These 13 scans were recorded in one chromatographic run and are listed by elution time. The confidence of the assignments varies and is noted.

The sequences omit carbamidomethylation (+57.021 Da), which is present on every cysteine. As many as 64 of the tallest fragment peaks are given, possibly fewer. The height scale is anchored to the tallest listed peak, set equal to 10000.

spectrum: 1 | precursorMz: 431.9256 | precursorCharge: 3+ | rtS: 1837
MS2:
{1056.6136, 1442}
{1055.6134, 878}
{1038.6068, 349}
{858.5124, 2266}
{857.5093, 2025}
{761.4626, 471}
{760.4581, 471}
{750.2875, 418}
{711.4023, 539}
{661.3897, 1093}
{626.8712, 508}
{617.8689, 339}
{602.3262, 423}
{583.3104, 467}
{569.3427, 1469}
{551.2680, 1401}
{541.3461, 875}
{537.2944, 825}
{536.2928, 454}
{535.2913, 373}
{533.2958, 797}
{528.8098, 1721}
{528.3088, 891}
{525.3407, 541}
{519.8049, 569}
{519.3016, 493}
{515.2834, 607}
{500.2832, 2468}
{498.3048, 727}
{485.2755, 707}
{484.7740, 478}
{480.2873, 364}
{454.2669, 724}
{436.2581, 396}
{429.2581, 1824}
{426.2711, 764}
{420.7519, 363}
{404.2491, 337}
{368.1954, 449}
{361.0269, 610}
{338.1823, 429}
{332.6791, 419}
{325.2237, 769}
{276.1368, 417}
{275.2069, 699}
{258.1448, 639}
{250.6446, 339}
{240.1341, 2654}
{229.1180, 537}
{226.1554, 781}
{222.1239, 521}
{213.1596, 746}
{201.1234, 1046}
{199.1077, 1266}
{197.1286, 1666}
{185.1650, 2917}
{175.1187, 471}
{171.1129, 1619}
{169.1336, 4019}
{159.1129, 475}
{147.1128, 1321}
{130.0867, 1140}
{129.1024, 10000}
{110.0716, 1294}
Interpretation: RVVE(me)APKPVER, doubtful, 35%; or anything else, leaning, 65%
Peak annotations:
- 175.1187: y1
- 500.2832: y4
- 250.6446: y4^2
- 1038.6068: y9
- 519.8049: y9^2
- 498.3048: b4
- 569.3427: b5
- 480.2873: b4-H2O
- 541.3461: a5

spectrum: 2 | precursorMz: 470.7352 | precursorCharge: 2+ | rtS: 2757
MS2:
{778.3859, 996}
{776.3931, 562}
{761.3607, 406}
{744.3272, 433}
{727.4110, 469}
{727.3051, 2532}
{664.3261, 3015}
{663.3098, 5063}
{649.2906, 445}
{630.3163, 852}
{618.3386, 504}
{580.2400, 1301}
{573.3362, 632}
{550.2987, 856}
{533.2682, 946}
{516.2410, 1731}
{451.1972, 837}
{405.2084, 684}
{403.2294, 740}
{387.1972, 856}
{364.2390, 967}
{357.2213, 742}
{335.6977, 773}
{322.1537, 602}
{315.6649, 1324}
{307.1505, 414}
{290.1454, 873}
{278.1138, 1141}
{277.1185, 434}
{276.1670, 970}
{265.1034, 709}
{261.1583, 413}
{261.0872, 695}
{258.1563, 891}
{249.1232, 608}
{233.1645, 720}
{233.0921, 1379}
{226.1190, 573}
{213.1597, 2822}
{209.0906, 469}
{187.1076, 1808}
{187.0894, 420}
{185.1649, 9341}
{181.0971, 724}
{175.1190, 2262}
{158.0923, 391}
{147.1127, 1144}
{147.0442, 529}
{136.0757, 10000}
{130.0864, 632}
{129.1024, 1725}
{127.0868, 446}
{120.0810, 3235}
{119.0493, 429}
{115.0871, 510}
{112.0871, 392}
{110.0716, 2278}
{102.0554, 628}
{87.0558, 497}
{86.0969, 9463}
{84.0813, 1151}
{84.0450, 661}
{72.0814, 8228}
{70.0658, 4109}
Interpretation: VLFEEM(ox)R at M+1, leaning, 80%; or anything else, doubtful, 20%
Peak annotations:
- 175.1190: y1
- 322.1537: y2
- 451.1972: y3
- 580.2400: y4
- 727.3051: y5
- 213.1597: b2
- 158.0923: y1-NH3
- 258.1563: y2-CH4SO
- 387.1972: y3-CH4SO
- 516.2410: y4-CH4SO
- 663.3098: y5-CH4SO
- 776.3931: y6-CH4SO
- 185.1649: a2
- 233.1645: internal-LF-CO
- 249.1232: internal-FE-CO
- 261.1583: internal-LF
- 277.1185: internal-FE
- 72.0814: immonium V
- 84.0450: immonium E-H2O
- 86.0969: immonium L/I
- 102.0554: immonium E
- 112.0871: immonium R-NH3
- 120.0810: immonium F

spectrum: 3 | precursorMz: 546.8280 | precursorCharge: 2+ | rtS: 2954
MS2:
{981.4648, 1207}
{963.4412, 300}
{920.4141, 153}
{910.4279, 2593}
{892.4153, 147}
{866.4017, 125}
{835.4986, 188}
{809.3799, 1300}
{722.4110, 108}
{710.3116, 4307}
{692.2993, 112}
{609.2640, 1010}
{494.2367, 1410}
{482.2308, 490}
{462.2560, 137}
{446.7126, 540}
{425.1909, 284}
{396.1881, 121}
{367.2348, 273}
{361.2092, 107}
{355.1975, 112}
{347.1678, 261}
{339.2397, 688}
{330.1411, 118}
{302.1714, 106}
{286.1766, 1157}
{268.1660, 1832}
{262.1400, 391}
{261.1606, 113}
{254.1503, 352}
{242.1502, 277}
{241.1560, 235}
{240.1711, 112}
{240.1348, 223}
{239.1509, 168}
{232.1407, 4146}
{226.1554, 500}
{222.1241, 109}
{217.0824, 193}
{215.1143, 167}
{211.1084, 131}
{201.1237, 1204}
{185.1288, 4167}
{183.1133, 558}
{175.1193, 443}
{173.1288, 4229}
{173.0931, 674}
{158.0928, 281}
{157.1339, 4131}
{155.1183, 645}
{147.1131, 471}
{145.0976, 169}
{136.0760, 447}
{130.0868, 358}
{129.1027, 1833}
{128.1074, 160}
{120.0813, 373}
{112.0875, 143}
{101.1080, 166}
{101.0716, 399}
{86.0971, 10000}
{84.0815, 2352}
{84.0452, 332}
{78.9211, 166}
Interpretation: KQLFLTVDK at M+1, fairly confident, 85%; or anything else, doubtful, 15%
Backbone bonds with an ion: 6 of 8
Stretches of unproven order: K1-Q2, F4-L5
Peak annotations:
- 147.1131: y1
- 262.1400: y2
- 361.2092: y3
- 462.2560: y4
- 722.4110: y6
- 835.4986: y7
- 129.1027: y1-H2O
- 130.0868: y1-NH3
- 239.1509: b2-H2O
- 240.1348: b2-NH3
- 101.1080: a1
- 84.0452: immonium Q-NH3
- 84.0815: immonium K-NH3
- 86.0971: immonium L/I
- 101.0716: immonium Q
- 120.0813: immonium F

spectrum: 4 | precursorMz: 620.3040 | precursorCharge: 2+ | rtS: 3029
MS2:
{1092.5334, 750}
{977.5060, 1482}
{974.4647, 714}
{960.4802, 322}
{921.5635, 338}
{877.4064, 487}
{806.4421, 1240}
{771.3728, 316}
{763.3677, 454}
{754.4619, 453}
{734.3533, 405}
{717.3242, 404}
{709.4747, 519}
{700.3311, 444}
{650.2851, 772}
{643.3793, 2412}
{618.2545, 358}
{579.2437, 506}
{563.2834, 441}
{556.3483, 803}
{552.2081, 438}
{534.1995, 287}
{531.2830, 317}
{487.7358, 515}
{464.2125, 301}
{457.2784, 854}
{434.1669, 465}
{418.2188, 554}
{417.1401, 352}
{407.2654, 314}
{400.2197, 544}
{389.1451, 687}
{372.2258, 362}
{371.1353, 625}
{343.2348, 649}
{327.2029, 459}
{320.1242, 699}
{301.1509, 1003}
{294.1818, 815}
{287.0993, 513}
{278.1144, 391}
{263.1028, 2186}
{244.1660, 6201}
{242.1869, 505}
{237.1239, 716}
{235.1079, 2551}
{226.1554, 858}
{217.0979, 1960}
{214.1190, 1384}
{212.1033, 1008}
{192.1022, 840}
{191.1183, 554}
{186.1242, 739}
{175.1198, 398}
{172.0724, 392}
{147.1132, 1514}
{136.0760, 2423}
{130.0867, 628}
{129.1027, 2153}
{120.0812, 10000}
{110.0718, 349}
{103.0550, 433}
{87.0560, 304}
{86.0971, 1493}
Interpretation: FDGNYSVNVPK, confident, 99%
Backbone bonds with an ion: 10 of 10
Stretches of unproven order: none
Peak annotations:
- 147.1132: y1
- 244.1660: y2
- 343.2348: y3
- 457.2784: y4
- 556.3483: y5
- 643.3793: y6
- 806.4421: y7
- 977.5060: y9
- 1092.5334: y10
- 263.1028: b2
- 320.1242: b3
- 434.1669: b4
- 129.1027: y1-H2O
- 130.0867: y1-NH3
- 226.1554: y2-H2O
- 960.4802: y9-NH3
- 417.1401: b4-NH3
- 235.1079: a2
- 172.0724: internal-GN
- 186.1242: internal-VN-CO
- 214.1190: internal-VN
- 278.1144: internal-NY
- 287.0993: internal-DGN
- 301.1509: internal-SVN
- 400.2197: internal-SVNV
- 464.2125: internal-NYSV
- 87.0560: immonium N
- 120.0812: immonium F
- 136.0760: immonium Y

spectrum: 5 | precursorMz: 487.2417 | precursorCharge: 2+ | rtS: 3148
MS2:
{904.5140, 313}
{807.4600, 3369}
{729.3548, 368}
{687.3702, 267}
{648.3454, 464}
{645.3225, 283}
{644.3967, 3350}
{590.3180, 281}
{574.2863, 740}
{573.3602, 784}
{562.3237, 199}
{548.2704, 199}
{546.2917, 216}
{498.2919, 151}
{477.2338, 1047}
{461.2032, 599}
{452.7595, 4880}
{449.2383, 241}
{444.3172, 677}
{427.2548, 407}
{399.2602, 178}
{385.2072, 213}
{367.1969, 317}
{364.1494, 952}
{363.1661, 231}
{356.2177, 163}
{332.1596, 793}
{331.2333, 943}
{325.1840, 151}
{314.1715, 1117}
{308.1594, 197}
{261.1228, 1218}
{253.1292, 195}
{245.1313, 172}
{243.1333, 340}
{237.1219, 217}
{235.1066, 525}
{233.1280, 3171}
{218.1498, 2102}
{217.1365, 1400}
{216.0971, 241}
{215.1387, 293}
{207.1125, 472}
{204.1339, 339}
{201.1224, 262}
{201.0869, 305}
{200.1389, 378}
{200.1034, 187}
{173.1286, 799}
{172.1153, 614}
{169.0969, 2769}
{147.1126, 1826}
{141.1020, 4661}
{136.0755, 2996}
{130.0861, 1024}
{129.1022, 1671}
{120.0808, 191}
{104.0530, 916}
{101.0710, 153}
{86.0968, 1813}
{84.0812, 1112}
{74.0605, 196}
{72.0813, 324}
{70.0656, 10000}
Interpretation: MLTNFYGK, tentative, 45%; or anything else, tentative, 55%
Peak annotations:
- 147.1126: y1
- 204.1339: y2
- 367.1969: y3
- 729.3548: y6
- 245.1313: b2
- 129.1022: y1-H2O
- 130.0861: y1-NH3
- 217.1365: a2
- 74.0605: immonium T
- 84.0812: immonium K-NH3
- 86.0968: immonium L/I
- 104.0530: immonium M
- 120.0808: immonium F
- 136.0755: immonium Y

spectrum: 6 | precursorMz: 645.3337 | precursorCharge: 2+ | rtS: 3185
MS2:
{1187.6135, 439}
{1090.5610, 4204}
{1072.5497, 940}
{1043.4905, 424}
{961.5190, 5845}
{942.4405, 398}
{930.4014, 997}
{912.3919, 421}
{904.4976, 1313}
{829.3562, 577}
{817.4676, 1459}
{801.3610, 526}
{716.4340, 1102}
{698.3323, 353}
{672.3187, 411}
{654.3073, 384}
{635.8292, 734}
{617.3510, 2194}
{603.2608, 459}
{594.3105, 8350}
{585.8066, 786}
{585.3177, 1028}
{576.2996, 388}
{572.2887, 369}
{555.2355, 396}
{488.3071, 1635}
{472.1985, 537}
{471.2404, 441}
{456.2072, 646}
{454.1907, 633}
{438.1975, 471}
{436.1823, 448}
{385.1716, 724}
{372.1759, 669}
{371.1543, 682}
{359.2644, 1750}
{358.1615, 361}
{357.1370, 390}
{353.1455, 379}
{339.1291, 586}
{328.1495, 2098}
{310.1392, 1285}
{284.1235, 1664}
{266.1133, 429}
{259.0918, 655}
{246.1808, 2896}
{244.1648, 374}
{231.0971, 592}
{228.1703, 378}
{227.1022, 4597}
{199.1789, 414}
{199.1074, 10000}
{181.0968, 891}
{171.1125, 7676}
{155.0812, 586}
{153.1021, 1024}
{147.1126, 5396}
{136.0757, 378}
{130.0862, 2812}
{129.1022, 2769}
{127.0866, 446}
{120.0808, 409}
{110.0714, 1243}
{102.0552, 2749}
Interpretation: TPEGSTVEELVK at M+1, confident, 99%
Backbone bonds with an ion: 10 of 11
Stretches of unproven order: T6-V7
Peak annotations:
- 147.1126: y1
- 246.1808: y2
- 359.2644: y3
- 488.3071: y4
- 617.3510: y5
- 817.4676: y7
- 904.4976: y8
- 961.5190: y9
- 1090.5610: y10
- 1187.6135: y11
- 594.3105: y11^2
- 199.1074: b2
- 328.1495: b3
- 385.1716: b4
- 472.1985: b5
- 672.3187: b7
- 801.3610: b8
- 930.4014: b9
- 1043.4905: b10
- 129.1022: y1-H2O
- 130.0862: y1-NH3
- 228.1703: y2-H2O
- 1072.5497: y10-H2O
- 181.0968: b2-H2O
- 310.1392: b3-H2O
- 454.1907: b5-H2O
- 555.2355: b6-H2O
- 654.3073: b7-H2O
- 912.3919: b9-H2O
- 171.1125: a2
- 635.8292: precursor-H2O^2
- 227.1022: internal-PE
- 231.0971: internal-EE-CO
- 259.0918: internal-EE
- 266.1133: internal-PEG-H2O
- 284.1235: internal-PEG
- 358.1615: internal-VEE
- 371.1543: internal-PEGS
- 372.1759: internal-EEL
- 471.2404: internal-VEEL
- 102.0552: immonium E

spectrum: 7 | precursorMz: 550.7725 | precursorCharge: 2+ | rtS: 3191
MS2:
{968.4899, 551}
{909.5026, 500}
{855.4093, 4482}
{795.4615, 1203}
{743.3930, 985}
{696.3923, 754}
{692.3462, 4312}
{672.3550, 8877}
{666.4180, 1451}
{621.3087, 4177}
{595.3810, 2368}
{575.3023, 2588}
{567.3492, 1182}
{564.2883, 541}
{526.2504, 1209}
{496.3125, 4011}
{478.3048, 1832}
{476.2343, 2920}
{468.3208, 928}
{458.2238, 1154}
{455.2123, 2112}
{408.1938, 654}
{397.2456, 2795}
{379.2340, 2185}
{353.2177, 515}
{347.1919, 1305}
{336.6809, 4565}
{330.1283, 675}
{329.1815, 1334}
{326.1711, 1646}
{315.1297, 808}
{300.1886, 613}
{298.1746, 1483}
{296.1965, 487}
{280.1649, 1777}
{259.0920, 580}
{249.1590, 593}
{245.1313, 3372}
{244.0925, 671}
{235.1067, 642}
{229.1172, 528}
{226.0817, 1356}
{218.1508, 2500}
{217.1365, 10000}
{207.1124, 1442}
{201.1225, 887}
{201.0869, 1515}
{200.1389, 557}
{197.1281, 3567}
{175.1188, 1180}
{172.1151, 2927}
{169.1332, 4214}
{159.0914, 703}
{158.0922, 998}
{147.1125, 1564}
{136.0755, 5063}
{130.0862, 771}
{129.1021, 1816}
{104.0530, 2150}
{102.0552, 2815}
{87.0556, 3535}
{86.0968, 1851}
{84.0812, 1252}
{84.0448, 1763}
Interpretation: MLYAGGNAFR at M+1, confident, 99%
Backbone bonds with an ion: 6 of 9
Stretches of unproven order: G6-F9
Peak annotations:
- 175.1188: y1
- 564.2883: y5
- 621.3087: y6
- 692.3462: y7
- 855.4093: y8
- 968.4899: y9
- 245.1313: b2
- 408.1938: b3
- 158.0922: y1-NH3
- 476.2343: y9-NH3^2
- 217.1365: a2
- 86.0968: immonium L/I
- 87.0556: immonium N
- 104.0530: immonium M
- 136.0755: immonium Y

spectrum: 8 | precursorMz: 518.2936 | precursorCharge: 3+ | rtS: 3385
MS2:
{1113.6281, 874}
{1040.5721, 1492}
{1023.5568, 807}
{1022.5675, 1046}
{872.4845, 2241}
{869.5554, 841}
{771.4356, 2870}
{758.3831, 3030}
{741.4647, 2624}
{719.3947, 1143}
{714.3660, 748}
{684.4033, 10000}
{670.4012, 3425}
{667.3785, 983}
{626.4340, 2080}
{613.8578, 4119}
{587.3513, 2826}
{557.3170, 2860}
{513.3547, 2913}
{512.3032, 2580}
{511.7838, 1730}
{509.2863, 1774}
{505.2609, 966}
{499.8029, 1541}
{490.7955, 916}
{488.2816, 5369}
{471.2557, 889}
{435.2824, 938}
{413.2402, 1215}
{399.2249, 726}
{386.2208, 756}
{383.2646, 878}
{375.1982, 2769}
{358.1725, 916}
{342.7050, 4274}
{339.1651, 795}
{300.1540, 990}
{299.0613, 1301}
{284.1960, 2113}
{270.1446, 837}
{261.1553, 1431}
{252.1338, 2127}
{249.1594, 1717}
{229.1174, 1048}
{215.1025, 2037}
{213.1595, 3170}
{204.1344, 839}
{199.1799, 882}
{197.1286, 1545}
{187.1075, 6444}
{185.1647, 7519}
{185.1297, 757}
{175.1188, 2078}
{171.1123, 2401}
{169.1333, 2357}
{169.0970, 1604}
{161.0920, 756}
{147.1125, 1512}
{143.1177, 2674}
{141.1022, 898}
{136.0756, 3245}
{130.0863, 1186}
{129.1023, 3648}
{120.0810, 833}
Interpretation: VIAVEPATSPVLNGGK at M+1, confident, 99%
Backbone bonds with an ion: 13 of 15
Stretches of unproven order: V1-I2, P6-A7
Peak annotations:
- 147.1125: y1
- 204.1344: y2
- 261.1553: y3
- 375.1982: y4
- 488.2816: y5
- 587.3513: y6
- 684.4033: y7
- 342.7050: y7^2
- 771.4356: y8
- 386.2208: y8^2
- 872.4845: y9
- 1040.5721: y11
- 213.1595: b2
- 284.1960: b3
- 383.2646: b4
- 512.3032: b5
- 129.1023: y1-H2O
- 130.0863: y1-NH3
- 187.1075: y2-NH3
- 358.1725: y4-NH3
- 471.2557: y5-NH3
- 667.3785: y7-NH3
- 1022.5675: y11-H2O
- 511.7838: y11-H2O^2
- 185.1647: a2
- 141.1022: internal-PA-CO
- 143.1177: internal-AV-CO
- 169.0970: internal-PA
- 169.1333: internal-PV-CO
- 171.1123: internal-AV
- 185.1297: internal-IA
- 197.1286: internal-PV
- 229.1174: internal-VE
- 252.1338: internal-PAT-H2O
- 270.1446: internal-PAT
- 300.1540: internal-AVE
- 413.2402: internal-IAVE

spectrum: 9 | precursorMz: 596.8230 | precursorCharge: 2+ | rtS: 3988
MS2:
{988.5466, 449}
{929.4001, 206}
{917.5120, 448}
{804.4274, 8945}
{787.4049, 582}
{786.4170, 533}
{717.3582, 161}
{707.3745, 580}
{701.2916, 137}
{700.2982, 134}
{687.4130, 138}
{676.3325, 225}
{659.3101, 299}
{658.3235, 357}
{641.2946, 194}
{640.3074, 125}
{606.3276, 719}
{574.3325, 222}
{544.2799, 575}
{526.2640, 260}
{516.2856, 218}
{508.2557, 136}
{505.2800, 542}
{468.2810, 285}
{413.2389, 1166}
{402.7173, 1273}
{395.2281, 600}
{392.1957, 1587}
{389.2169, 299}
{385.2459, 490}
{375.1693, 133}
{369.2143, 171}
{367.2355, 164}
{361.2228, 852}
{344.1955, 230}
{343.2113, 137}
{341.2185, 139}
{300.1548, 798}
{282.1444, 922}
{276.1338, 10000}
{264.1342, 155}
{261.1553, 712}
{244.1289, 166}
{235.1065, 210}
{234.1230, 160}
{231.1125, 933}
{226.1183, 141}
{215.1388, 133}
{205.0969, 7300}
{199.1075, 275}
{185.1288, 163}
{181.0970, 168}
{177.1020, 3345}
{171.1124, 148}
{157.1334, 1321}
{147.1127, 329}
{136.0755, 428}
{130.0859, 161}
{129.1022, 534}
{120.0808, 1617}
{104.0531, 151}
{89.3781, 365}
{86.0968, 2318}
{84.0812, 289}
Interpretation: GFAIPTTIMNK, confident, 99%
Backbone bonds with an ion: 9 of 10
Stretches of unproven order: G1-F2
Peak annotations:
- 147.1127: y1
- 261.1553: y2
- 392.1957: y3
- 505.2800: y4
- 606.3276: y5
- 707.3745: y6
- 804.4274: y7
- 402.7173: y7^2
- 917.5120: y8
- 988.5466: y9
- 205.0969: b2
- 276.1338: b3
- 389.2169: b4
- 129.1022: y1-H2O
- 130.0859: y1-NH3
- 244.1289: y2-NH3
- 375.1693: y3-NH3
- 786.4170: y7-H2O
- 787.4049: y7-NH3
- 177.1020: a2
- 361.2228: a4
- 157.1334: internal-AI-CO
- 171.1124: internal-PT-CO
- 181.0970: internal-PT-H2O
- 185.1288: internal-AI
- 199.1075: internal-PT
- 215.1388: internal-TI
- 282.1444: internal-PTT-H2O
- 300.1548: internal-PTT
- 413.2389: internal-IPTT
- 544.2799: internal-PTTIM
- 658.3235: internal-PTTIMN
- 84.0812: immonium K-NH3
- 86.0968: immonium L/I
- 104.0531: immonium M
- 120.0808: immonium F

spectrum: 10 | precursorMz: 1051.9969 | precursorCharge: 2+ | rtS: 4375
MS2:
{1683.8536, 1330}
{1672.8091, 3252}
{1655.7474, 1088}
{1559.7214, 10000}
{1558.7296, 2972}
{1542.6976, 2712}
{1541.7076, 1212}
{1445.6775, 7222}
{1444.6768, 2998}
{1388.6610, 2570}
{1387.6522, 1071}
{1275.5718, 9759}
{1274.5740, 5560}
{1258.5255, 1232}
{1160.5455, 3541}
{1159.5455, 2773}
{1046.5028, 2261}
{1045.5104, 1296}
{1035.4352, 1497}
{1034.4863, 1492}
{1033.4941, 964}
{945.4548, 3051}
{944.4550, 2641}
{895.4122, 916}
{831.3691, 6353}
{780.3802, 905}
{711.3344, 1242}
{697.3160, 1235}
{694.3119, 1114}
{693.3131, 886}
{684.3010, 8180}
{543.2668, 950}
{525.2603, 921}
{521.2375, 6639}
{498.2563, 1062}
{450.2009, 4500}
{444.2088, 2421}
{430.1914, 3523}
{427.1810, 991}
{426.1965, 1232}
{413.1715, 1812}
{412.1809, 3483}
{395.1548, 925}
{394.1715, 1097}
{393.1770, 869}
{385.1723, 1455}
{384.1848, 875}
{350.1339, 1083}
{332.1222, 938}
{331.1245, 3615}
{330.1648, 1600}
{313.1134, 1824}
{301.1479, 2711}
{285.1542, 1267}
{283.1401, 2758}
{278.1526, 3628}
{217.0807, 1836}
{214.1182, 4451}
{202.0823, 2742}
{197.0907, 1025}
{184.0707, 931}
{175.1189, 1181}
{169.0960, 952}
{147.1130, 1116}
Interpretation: VNSEIN(deam)GIDNTLFYAGDMK at M+1, tentative, 60%; or VNSEINGIDNTLFYAGDMK at M+2, doubtful, 25%
The 1 Da shift has two readings: isotope or deamidation.
Peak annotations (first sequence):
- 147.1130: y1
- 278.1526: y2
- 393.1770: y3
- 450.2009: y4
- 521.2375: y5
- 684.3010: y6
- 831.3691: y7
- 944.4550: y8
- 1045.5104: y9
- 1159.5455: y10
- 1274.5740: y11
- 1387.6522: y12
- 1444.6768: y13
- 1559.7214: y14
- 214.1182: b2
- 301.1479: b3
- 430.1914: b4
- 1541.7076: y14-H2O
- 1655.7474: y15-NH3
- 197.0907: b2-NH3
- 283.1401: b3-H2O
- 412.1809: b4-H2O
- 413.1715: b4-NH3
- 525.2603: b5-H2O
- 697.3160: b7-H2O
- 184.0707: internal-NS-H2O
- 202.0823: internal-NS
- 217.0807: internal-SE
- 313.1134: internal-NSE-H2O
- 330.1648: internal-SEI
- 331.1245: internal-NSE
- 444.2088: internal-NSEI
- 945.4548: y8 13C
- 1160.5455: y10 13C
- 1275.5718: y11 13C
- 1388.6610: y12 13C
- 1445.6775: y13 13C

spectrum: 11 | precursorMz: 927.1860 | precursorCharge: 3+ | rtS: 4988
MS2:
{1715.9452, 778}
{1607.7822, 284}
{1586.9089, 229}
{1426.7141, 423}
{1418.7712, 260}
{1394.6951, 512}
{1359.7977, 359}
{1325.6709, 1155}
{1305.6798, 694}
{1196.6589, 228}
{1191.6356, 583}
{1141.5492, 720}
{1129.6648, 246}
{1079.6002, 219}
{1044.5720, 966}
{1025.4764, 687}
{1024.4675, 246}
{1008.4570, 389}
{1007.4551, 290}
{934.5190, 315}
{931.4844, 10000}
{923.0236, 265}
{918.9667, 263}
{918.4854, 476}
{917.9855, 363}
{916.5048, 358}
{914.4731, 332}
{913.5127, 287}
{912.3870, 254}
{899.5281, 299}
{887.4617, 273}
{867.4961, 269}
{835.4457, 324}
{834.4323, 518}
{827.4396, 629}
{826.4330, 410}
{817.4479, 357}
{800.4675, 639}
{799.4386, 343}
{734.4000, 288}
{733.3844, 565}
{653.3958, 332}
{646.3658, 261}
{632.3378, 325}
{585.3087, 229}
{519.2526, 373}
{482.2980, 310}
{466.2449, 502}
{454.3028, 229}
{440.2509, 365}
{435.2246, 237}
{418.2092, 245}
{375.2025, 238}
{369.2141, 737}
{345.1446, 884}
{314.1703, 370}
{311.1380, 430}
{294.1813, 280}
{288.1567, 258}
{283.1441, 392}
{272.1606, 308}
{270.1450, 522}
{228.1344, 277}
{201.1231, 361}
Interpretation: TVSVAYTLVKPTVINFIPTTLTAGDR at M+2, confident, 99%
Backbone bonds with an ion: 15 of 25
Stretches of unproven order: T1-V2, V4-L8, P11-V13, A23-R26
Peak annotations:
- 418.2092: y4
- 519.2526: y5
- 632.3378: y6
- 733.3844: y7
- 834.4323: y8
- 931.4844: y9
- 466.2449: y9^2
- 1044.5720: y10
- 1191.6356: y11
- 1305.6798: y12
- 1418.7712: y13
- 1715.9452: y16
- 201.1231: b2
- 288.1567: b3
- 835.4457: b8
- 934.5190: b9
- 1359.7977: b13
- 1586.9089: b15
- 867.4961: b16^2
- 914.4731: y9-NH3
- 913.5127: y17-H2O^2
- 270.1450: b3-H2O
- 369.2141: b4-H2O
- 440.2509: b5-H2O
- 817.4479: b8-H2O
- 916.5048: b9-H2O
- 228.1344: internal-IN
- 375.2025: internal-INF
- 435.2246: internal-VAYT

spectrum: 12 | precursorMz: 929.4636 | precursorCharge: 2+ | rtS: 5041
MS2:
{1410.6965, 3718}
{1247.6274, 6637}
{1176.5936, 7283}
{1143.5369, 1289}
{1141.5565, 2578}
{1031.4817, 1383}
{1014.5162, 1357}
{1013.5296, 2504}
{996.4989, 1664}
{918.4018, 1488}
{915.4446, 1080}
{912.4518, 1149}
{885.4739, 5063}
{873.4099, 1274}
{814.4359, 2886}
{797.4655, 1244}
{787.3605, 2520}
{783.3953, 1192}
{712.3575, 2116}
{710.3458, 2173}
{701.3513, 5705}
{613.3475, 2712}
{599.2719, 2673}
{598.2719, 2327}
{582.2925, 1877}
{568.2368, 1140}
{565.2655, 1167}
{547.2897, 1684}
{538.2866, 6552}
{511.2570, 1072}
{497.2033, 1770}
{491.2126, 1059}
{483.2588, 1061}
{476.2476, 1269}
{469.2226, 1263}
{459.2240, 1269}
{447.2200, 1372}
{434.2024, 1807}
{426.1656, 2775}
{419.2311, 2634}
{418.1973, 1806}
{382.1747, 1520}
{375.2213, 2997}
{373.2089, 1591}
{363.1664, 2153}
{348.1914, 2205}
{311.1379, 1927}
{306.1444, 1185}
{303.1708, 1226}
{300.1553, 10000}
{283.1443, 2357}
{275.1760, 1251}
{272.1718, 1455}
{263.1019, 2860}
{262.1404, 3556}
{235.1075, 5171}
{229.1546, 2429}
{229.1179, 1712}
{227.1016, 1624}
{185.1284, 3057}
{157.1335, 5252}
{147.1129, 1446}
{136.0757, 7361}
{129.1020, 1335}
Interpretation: ALDFYAYQALYYIDK at M+1, confident, 99%
Backbone bonds with an ion: 13 of 14
Stretches of unproven order: A1-L2
Peak annotations:
- 147.1129: y1
- 262.1404: y2
- 375.2213: y3
- 538.2866: y4
- 701.3513: y5
- 814.4359: y6
- 885.4739: y7
- 1013.5296: y8
- 1176.5936: y9
- 1247.6274: y10
- 1410.6965: y11
- 185.1284: b2
- 300.1553: b3
- 447.2200: b4
- 129.1020: y1-H2O
- 996.4989: y8-NH3
- 157.1335: a2
- 419.2311: a4
- 229.1179: internal-LD
- 235.1075: internal-YA
- 263.1019: internal-DF
- 283.1443: internal-FY-CO
- 311.1379: internal-FY
- 348.1914: internal-ALY
- 363.1664: internal-AYQ
- 382.1747: internal-FYA
- 426.1656: internal-DFY
- 434.2024: internal-AYQA
- 476.2476: internal-YQAL
- 497.2033: internal-DFYA
- 511.2570: internal-ALYY
- 136.0757: immonium Y

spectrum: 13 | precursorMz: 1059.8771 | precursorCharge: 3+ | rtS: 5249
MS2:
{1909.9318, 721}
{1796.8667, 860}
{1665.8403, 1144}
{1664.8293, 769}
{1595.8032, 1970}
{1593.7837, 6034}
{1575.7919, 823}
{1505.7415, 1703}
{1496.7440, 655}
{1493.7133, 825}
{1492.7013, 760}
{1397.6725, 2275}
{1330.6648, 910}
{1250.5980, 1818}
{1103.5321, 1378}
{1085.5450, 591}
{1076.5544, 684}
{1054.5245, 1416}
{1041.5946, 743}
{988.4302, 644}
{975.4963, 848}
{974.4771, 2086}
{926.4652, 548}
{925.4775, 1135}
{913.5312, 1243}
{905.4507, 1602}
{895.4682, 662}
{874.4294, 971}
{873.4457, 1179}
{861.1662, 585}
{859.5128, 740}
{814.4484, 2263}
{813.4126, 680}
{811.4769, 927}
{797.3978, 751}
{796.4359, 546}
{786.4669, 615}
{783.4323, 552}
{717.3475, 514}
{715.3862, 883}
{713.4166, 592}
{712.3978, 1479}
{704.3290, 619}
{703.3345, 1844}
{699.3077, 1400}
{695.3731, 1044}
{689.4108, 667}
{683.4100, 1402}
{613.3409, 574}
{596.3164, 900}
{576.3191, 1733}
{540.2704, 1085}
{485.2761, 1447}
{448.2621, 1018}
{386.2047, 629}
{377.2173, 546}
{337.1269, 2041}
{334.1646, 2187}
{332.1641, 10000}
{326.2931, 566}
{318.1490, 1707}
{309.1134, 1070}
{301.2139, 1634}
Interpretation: TGLNVGAVVGTQLSSQAPVFFETGLYYTEK at M+1, confident, 98%
Backbone bonds with an ion: 15 of 29
Stretches of unproven order: T1-N4, G6-A7, G10-Q16, G24-L25, Y27-K30
Peak annotations:
- 540.2704: y4
- 703.3345: y5
- 873.4457: y7
- 974.4771: y8
- 1103.5321: y9
- 1250.5980: y10
- 1397.6725: y11
- 1496.7440: y12
- 1593.7837: y13
- 797.3978: y13^2
- 1664.8293: y14
- 386.2047: b4
- 485.2761: b5
- 613.3409: b7
- 712.3978: b8
- 811.4769: b9
- 1575.7919: y13-H2O
- 596.3164: b7-NH3
- 695.3731: b8-NH3
- 1665.8403: y14 13C

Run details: The sample comes from Segatella baroniae B14. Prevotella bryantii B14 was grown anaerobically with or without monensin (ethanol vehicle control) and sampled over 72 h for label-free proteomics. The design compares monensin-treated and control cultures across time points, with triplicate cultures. The sample: strain: B14; material: cells; medium: M2-B. Protease: trypsin. The mass spectrometer used was Q Exactive HF, with HCD as the fragmentation method.